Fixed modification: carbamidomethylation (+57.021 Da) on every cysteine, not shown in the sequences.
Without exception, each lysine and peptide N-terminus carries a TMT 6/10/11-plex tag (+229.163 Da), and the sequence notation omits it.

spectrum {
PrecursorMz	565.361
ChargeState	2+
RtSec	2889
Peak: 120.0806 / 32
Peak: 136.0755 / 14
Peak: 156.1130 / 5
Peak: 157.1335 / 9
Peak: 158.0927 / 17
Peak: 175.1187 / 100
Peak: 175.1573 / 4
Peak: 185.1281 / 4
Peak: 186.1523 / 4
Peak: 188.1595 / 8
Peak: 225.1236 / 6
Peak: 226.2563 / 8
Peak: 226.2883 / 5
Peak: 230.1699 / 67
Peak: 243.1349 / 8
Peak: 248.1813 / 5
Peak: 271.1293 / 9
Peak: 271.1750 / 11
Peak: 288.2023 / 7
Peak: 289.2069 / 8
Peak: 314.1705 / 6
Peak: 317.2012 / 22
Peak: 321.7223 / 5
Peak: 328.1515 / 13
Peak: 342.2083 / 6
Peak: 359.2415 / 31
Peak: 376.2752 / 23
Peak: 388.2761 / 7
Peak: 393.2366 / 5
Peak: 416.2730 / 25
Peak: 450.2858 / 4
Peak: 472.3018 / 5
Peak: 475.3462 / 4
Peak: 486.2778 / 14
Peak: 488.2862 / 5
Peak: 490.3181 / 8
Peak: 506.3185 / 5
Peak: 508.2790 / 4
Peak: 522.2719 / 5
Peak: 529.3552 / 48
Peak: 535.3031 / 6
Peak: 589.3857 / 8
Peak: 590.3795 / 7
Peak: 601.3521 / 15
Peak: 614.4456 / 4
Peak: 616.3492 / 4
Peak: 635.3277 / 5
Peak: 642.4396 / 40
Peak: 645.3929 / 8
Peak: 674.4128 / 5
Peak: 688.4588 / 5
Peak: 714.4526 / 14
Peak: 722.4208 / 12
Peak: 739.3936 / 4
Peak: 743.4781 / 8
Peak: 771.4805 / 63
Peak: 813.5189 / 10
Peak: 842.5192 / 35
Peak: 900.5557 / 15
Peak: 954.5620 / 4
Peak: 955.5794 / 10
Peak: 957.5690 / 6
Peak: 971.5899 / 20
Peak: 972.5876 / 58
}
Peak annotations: y1 (175.12), y2 (288.20), y3 (359.24), y4 (488.29), y6 (714.45), y7 (813.52), b1 (317.20), b2 (416.27), b3 (529.36), b4 (642.44), b5 (771.48), b6 (842.52), y1-NH3 (158.09), y2-NH3 (271.18), y3-NH3 (342.21), a1 (289.21), a2 (388.28), a4 (614.45), int(AI-CO) (157.13), int(AI) (185.13), int(LE-H2O) (225.12), int(LE) (243.13), int(LEA) (314.17), tag ion (230.17)
Hits:
1. SVLLEAIR 99%
PTMs: only the fixed ones
Molecular formula: C48[13C]4H93N12[15N]O14
Calculated mass: 1128.7069 Da
Explained intensity: 59%
Taxon: Homo sapiens
Observed mass: 1128.707 Da

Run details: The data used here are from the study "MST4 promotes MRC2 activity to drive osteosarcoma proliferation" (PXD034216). The sample was obtained from Homo sapiens. Sample conditions: strain: SaOS-2; material: osteosarcoma cells; tmt mix: MST4 overexpression and empty vector control, three replicates each. The peptides result from digestion with trypsin. Fragmentation was carried out by HCD, with Orbitrap Fusion as the instrument.